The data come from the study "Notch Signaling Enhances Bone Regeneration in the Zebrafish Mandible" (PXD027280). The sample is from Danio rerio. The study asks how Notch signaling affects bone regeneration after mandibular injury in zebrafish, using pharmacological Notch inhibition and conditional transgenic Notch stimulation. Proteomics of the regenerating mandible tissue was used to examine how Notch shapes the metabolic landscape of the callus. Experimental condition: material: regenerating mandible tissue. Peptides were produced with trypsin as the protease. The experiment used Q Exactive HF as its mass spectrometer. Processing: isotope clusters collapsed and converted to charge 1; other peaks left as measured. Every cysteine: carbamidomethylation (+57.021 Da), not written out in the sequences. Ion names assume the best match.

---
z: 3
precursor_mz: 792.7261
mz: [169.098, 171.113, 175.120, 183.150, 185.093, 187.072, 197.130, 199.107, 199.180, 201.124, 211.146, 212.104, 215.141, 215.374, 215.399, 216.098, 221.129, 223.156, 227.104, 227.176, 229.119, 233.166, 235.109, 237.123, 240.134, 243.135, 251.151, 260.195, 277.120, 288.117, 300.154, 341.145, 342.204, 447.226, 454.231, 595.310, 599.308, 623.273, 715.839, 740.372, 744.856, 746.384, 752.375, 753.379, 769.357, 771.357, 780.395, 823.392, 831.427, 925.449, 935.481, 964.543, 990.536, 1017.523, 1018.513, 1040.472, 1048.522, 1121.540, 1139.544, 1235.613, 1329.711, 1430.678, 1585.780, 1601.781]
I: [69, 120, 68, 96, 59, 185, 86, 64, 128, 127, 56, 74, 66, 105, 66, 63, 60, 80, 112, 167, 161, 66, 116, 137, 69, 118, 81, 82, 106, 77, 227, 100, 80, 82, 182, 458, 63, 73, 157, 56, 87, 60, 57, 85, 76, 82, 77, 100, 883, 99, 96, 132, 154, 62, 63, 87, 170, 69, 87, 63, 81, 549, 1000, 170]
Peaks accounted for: 1430.678 -> y12, 300.154 -> y5++, 229.119 -> b2, 715.839 -> y12++, 201.124 -> a2, 823.392 -> y14++, 771.357 -> y13-NH3++, 342.204 -> b3, 175.120 -> y1, 599.308 -> y5, 746.384 -> y6
Proposed sequence: LDLFEISQPTEDLEFHGVMR
P(correct): 0.90
Could also be: none found
Monoisotopic mass: 2375.1467 Da
Precursor mass error: +4.1 ppm
Explained intensity: 19%
Bonds covered: 7 of 19
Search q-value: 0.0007
Species: Danio rerio
Order taken from the database: L1-D2, F4-I6, S7-Q8, P9-E14, H16-M19